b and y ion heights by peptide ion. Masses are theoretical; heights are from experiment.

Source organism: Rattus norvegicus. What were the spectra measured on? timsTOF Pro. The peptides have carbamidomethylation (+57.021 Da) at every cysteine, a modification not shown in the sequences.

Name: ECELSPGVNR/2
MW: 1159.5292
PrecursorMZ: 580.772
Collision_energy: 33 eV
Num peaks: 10
289.1619 23 y2
290.0805 30 b2
419.1231 28 b3
532.2072 10 b4
542.3045 100 y5
619.2392 7 b5
629.3365 53 y6
742.4206 30 y7
871.4632 34 y8
1031.4939 18 y9

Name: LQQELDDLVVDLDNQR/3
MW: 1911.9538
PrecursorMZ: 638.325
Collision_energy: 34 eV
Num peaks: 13
303.1775 73 y2
370.2085 59 b3
417.2205 64 y3
532.2474 66 y4
612.3351 34 b5
645.3315 85 y5
760.3584 100 y6
842.3890 43 b7
859.4268 88 y7
955.4731 25 b8
958.4952 11 y8
1054.5415 34 b9
1071.5793 26 y9

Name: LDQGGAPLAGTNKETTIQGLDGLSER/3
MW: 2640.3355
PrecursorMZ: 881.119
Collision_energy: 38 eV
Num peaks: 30
304.1616 49 y2
357.1768 17 b3
504.2776 45 y4
542.2569 56 b6
561.2991 14 y5
639.3097 38 b7
676.3260 23 y6
727.3677 30 b15^2
777.8915 36 b16^2
789.4101 41 y7
823.4308 37 b9
834.4336 58 b17^2
846.4316 30 y8
881.4525 100 y16^2
898.4629 39 b18^2
909.9633 42 y17^2
926.9736 28 b19^2
945.4818 95 y18^2
974.4902 23 y9
1002.0238 37 y19^2
1041.0291 50 b21^2
1050.5502 65 y20^2
1086.0687 40 y21^2
1087.5742 23 y10
1114.5795 73 y22^2
1143.0902 34 y23^2
1188.6219 20 y11
1223.6379 26 b13
1264.6329 50 y25^2
1289.6696 22 y12